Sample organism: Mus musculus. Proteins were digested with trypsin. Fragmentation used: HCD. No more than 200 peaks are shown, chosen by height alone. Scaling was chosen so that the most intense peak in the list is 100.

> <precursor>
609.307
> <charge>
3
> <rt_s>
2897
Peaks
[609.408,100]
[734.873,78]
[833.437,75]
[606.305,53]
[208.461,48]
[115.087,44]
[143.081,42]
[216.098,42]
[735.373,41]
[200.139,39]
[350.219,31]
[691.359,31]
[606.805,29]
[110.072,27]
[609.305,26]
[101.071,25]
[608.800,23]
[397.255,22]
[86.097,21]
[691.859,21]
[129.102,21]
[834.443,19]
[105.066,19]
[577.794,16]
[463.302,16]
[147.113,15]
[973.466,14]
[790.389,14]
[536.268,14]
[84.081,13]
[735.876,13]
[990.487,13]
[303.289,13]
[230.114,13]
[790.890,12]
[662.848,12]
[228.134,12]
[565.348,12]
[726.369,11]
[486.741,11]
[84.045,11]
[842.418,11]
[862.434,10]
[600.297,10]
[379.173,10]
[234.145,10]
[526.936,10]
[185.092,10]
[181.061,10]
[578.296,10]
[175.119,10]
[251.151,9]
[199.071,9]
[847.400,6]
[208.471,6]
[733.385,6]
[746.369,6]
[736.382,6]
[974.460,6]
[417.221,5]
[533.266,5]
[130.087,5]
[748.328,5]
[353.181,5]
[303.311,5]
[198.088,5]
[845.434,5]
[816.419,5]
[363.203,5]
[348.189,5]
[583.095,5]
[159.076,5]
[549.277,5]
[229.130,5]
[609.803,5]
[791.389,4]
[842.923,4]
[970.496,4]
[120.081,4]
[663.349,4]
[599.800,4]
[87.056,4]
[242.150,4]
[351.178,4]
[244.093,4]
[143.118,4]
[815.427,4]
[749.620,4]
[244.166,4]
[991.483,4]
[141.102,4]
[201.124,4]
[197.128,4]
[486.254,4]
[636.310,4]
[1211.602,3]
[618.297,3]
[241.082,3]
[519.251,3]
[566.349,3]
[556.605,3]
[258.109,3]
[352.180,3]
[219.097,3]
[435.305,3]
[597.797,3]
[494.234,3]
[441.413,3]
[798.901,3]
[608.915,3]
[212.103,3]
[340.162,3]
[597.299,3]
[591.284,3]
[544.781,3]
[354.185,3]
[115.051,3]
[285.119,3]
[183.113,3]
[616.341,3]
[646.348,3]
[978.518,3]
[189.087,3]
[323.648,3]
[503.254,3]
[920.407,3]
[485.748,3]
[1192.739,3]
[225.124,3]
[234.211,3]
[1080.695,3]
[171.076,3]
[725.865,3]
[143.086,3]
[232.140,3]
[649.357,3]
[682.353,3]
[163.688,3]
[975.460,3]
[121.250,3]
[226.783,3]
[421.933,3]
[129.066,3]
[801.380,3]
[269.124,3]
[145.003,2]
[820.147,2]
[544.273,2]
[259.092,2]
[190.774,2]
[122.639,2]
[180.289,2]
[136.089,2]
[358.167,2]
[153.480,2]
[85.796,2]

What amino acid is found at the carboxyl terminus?
K (lysine).

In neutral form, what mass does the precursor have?
It comes to 1824.899 Da, via (m/z − 1.00728) × 3.

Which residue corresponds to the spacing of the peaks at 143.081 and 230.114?
The spacing of 87.033 matches serine (S), whose residue mass is 87.032.

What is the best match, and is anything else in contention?
AASQSGLGPSHPSLSTNSK [99%]

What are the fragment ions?
734.87 → y15 2+
833.44 → y8
606.31 → y12 2+
115.09 → a2
143.08 → b2
216.10 → internal SQ
735.37 → y15 2+ 13C
691.36 → y14 2+
606.81 → y12 2+ 13C
110.07 → Imm-H
609.31 → parent 3+
101.07 → Imm-Q
86.10 → Imm-L/I
691.86 → y14 2+ 13C
129.10 → y1-H2O
834.44 → y8 13C
577.79 → y11 2+
147.11 → y1
790.39 → y16-NH3 2+
536.27 → y5
84.08 → Imm-K-NH3
735.88 → y15 2+ 13C2
230.11 → b3
790.89 → y16-NH3 2+ 13C
662.85 → y13 2+
228.13 → internal GLG
84.05 → Imm-Q-NH3
842.42 → y17 2+
600.30 → internal PSLSTN
379.17 → internal GPSH
234.15 → y2
185.09 → internal PS
578.30 → y11 2+ 13C
736.38 → y15 2+ 13C3
417.22 → y8 2+
130.09 → y1-NH3
198.09 → internal SQ-H2O
348.19 → y3
159.08 → internal AS
791.39 → y16-NH3 2+ 13C2
842.92 → y17 2+ 13C
970.50 → y9
663.35 → y13 2+ 13C
87.06 → Imm-N
815.43 → y8-H2O
201.12 → internal SL
486.25 → internal PSLST
1211.60 → y12
597.80 → y12-NH3 2+
798.90 → y16 2+
212.10 → b3-H2O
340.16 → b4-H2O
597.30 → b7-H2O
183.11 → internal SL-H2O
189.09 → internal ST
485.75 → y9 2+
225.12 → y4 2+
171.08 → internal ST-H2O
725.87 → y15-H2O 2+
649.36 → y6
682.35 → y14-H2O 2+

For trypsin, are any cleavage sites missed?
Missed cleavages: none.

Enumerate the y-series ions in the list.
y1, y2, y3, y4, y5, y6, y8, y9, y11, y12, y13, y14, y15, y16 and y17.